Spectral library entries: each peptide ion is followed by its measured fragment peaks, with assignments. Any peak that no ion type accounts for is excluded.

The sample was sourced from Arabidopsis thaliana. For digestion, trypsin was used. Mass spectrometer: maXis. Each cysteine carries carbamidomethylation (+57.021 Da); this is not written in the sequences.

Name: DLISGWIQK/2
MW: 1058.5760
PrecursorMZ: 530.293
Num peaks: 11
229.118 36 b2+
257.159 39 y2-H2O+
258.145 55 y2-NH3+
275.172 27 y2+
331.139 100 internal SGW
342.202 17 b3+
388.255 21 y3+
444.224 82 internal ISGW
574.343 24 y4+
718.384 59 y6+
831.459 26 y7+
Confidence: 0.99